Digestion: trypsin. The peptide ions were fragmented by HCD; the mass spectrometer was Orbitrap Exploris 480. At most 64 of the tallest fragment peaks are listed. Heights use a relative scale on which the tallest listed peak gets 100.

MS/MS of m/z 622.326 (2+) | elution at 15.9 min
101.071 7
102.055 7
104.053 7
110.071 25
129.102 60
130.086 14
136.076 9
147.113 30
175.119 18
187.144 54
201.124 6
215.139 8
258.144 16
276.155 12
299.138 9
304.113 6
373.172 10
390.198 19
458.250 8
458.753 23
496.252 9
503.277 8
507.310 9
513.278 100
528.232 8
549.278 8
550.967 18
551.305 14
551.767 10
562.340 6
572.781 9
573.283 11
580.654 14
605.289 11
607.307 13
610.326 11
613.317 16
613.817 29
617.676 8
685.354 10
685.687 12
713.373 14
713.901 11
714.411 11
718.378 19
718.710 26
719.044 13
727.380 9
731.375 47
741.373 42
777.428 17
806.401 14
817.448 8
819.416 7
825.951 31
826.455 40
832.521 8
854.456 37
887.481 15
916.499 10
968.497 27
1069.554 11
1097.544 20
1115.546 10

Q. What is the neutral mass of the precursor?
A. Result 1242.637 Da; calc: (m/z − 1.00728) × 2.

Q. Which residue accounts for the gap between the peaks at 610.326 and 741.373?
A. Measured gap 131.047 versus residue mass 131.040: a match to methionine (M).

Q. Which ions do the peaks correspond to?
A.
y1 147.113
y2 276.155
y3 390.198
y4 503.277
y6 731.375
b4 513.278
b5 610.326
b6 741.373
b7 854.456
b8 968.497
b9 1097.544
b9++ 549.278
y1-H2O 129.102
y1-NH3 130.086
y2-H2O 258.144
y3-NH3 373.172
b4-NH3 496.252
a6 713.373
a7 826.455
parent-H2O++ 613.317
parent-NH3++ 613.817
immonium Q 101.071
immonium E 102.055
immonium M 104.053

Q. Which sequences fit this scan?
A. RLQDPMLNEK
Conf.: confident, 99%

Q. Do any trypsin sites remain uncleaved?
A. It contains 1, located after R1.

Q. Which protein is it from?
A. Outer membrane chaperone Skp (OmpH) (Amuc_0405, B2UND1), residues 79 to 88.